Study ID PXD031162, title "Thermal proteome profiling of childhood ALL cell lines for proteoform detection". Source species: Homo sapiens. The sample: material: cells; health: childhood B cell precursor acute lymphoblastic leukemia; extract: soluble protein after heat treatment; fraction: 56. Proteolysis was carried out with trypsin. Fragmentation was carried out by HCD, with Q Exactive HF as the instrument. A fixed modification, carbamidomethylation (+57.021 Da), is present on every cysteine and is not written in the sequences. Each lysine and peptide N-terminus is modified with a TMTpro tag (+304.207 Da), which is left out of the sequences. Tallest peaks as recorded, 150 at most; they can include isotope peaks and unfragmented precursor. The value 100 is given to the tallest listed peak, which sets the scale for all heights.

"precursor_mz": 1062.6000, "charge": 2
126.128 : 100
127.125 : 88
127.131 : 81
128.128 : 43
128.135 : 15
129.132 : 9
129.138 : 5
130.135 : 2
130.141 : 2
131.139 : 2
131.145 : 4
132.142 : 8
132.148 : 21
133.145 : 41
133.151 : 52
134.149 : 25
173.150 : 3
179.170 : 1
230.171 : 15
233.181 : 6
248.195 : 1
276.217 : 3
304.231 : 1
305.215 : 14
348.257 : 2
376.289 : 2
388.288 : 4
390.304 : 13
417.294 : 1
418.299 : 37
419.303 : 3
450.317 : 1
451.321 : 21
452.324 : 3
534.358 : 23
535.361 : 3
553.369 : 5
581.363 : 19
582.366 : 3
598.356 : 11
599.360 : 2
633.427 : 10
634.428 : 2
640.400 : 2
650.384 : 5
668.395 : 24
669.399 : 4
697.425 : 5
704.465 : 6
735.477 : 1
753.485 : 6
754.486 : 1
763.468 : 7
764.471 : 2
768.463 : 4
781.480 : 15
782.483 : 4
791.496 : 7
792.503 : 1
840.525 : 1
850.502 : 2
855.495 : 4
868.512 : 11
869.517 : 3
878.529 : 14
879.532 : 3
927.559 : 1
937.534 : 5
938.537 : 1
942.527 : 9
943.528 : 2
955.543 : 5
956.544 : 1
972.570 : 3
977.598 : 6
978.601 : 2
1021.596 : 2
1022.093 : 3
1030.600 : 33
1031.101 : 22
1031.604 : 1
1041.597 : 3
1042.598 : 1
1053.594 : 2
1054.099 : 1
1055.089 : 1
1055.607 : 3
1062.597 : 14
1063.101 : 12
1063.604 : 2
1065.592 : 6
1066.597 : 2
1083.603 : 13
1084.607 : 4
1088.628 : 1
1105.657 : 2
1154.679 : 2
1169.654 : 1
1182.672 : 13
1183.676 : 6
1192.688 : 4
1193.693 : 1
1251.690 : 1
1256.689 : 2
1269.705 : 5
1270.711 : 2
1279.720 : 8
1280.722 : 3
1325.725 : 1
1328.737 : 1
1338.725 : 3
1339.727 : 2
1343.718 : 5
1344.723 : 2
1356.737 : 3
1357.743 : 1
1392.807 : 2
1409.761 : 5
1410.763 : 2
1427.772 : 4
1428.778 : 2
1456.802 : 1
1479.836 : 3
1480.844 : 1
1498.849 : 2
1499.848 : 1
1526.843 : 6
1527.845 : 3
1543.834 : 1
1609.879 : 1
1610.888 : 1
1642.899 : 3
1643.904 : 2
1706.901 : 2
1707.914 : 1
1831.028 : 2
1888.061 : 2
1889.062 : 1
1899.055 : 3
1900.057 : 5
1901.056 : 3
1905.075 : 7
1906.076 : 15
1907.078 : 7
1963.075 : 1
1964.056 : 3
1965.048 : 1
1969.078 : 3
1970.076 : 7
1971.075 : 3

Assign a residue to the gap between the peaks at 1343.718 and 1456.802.
Between the peaks lies a gap of 113.084, matching leucine or isoleucine (L/I), for which the residue mass is 113.084.

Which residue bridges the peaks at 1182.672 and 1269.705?
For a gap of 87.033, the match is serine (S), with residue mass 87.032.

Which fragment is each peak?
reporter ion	126.128
reporter ion	127.125
reporter ion	127.131
reporter ion	128.128
reporter ion	128.135
reporter ion	129.132
reporter ion	129.138
reporter ion	130.135
reporter ion	130.141
reporter ion	131.139
reporter ion	131.145
reporter ion	132.142
reporter ion	132.148
reporter ion	133.145
reporter ion	133.151
reporter ion	134.149
cleaved tag	305.215
a(1)	390.304
b(1)	418.299
b(1)+i	419.303
y(1)	451.321
y(1)+i	452.324
y(2)-CH4SO	534.358
y(2)-CH4SO+i	535.361
a(2)	553.369
b(2)	581.363
b(2)+i	582.366
y(2)	598.356
y(2)+i	599.360
y(3)-CH4SO	633.427
y(3)-CH4SO+i	634.428
a(3)	640.400
b(3)-H2O	650.384
b(3)	668.395
b(3)+i	669.399
y(3)	697.425
y(4)-CH4SO	704.465
a(4)	753.485
a(4)+i	754.486
b(4)-H2O	763.468
b(4)-H2O+i	764.471
y(4)	768.463
b(4)	781.480
b(4)+i	782.483
y(5)-CH4SO	791.496
y(5)-CH4SO+i	792.503
b(5)-H2O	850.502
y(5)	855.495
b(5)	868.512
b(5)+i	869.517
y(6)-CH4SO	878.529
y(6)-CH4SO+i	879.532
b(6)-H2O	937.534
b(6)-H2O+i	938.537
y(6)	942.527
y(6)+i	943.528
b(6)	955.543
b(6)+i	956.544
y(7)-CH4SO	977.598
y(7)-CH4SO+i	978.601
prec-CH4SO²⁺	1030.600
prec-CH4SO²⁺+i	1031.101
prec-CH4SO²⁺+2i	1031.604
y(7)	1041.597
y(7)+i	1042.598
prec-H2O²⁺	1053.594
prec-H2O²⁺+i	1054.099
a(7)	1055.607
prec²⁺	1062.597
prec²⁺+i	1063.101
prec²⁺+2i	1063.604
b(7)-H2O	1065.592
b(7)-H2O+i	1066.597
b(7)	1083.603
b(7)+i	1084.607
y(8)-CH4SO	1105.657
a(8)	1154.679
y(8)	1169.654
b(8)	1182.672
b(8)+i	1183.676
y(9)-CH4SO	1192.688
y(9)-CH4SO+i	1193.693
b(9)-H2O	1251.690
y(9)	1256.689
b(9)	1269.705
b(9)+i	1270.711
y(10)-CH4SO	1279.720
y(10)-CH4SO+i	1280.722
a(10)	1328.737
b(10)-H2O	1338.725
b(10)-H2O+i	1339.727
y(10)	1343.718
y(10)+i	1344.723
b(10)	1356.737
b(10)+i	1357.743
y(11)-CH4SO	1392.807
b(11)-H2O	1409.761
b(11)-H2O+i	1410.763
b(11)	1427.772
b(11)+i	1428.778
y(11)	1456.802
y(12)-CH4SO	1479.836
y(12)-CH4SO+i	1480.844
a(12)	1498.849
a(12)+i	1499.848
b(12)	1526.843
b(12)+i	1527.845
y(12)	1543.834
b(13)-CH4SO	1609.879
b(13)-CH4SO+i	1610.888
y(13)-CH4SO	1642.899
y(13)-CH4SO+i	1643.904
y(13)	1706.901
y(13)+i	1707.914

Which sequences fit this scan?
LYSISSQVSSAVM(ox)K
Match confidence: high, 99%
Other contenders: none in contention

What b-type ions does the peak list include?
b1, b2, b3, b4, b5, b6, b7, b8, b9, b10, b11 and b12.